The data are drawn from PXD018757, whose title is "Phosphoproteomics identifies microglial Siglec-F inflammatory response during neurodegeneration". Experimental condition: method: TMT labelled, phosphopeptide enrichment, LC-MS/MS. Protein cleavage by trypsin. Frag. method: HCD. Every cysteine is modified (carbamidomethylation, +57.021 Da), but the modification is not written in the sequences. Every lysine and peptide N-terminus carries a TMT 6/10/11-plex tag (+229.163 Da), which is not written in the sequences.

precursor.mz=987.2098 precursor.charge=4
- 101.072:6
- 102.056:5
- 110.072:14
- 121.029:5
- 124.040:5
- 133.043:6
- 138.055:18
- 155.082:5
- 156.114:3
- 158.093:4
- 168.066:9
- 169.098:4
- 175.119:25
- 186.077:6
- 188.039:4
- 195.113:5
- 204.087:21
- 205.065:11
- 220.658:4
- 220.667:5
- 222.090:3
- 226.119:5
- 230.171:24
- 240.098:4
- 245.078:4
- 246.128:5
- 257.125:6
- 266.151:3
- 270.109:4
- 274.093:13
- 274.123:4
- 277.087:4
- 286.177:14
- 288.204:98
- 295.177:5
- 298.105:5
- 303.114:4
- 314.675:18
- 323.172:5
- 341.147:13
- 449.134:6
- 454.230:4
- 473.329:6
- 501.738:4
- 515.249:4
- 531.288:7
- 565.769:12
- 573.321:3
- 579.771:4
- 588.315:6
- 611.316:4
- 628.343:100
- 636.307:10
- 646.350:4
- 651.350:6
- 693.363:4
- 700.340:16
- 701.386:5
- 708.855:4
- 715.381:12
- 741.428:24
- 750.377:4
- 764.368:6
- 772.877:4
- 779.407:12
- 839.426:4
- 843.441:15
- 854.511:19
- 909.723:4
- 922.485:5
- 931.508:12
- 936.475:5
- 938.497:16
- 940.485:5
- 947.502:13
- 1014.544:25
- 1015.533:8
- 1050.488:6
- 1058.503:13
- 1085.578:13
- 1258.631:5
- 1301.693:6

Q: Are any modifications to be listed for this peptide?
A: Yes. Mods: phosphorylation on S3 and oxidation on M18.

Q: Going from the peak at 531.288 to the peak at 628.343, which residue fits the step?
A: The interval measures 97.055 and matches proline (P), residue mass 97.053.

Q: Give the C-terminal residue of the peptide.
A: Residue: arginine (R).

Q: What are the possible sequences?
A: CKS[Phospho]DELQQQQGEEDGAGM[Oxidation]EDAACLLPGADLR
Match probability: 90%
Lower-ranked matches: none close

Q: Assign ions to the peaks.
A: 175.119 = y(1)+ | 288.204 = y(2)+ | 531.288 = y(5)+ | 266.151 = y(5)++ | 628.343 = y(6)+ | 314.675 = y(6)++ | 741.428 = y(7)+ | 854.511 = y(8)+ | 1014.544 = y(9)+ | 1085.578 = y(10)+ | 515.249 = b(4)++ | 579.771 = b(5)++ | 636.307 = b(6)++ | 700.340 = b(7)++ | 764.368 = b(8)++ | 158.093 = y(1)-NH3+ | 611.316 = y(6)-NH3+ | 931.508 = b(4)-H3PO4+ | 1301.693 = b(7)-H3PO4+ | 651.350 = b(7)-H3PO4++ | 715.381 = b(8)-H3PO4++ | 779.407 = b(9)-H3PO4++ | 843.441 = b(10)-H3PO4++ | 936.475 = b(12)-H3PO4++ | 1058.503 = b(14)-H3PO4++ | 155.082 = internal PG | 205.065 = internal GM[Oxidation] | 226.119 = internal PGA | 245.078 = internal DE | 246.128 = internal CL-CO | 257.125 = internal QQ | 274.123 = internal CL | 277.087 = internal M[Oxidation]E | 303.114 = internal AAC | 341.147 = internal PGAD | 449.134 = internal GM[Oxidation]ED | 454.230 = internal PGADL | 101.072 = imm(Q) | 102.056 = imm(E) | 133.043 = imm(C(cam)) | 230.171 = cleaved tag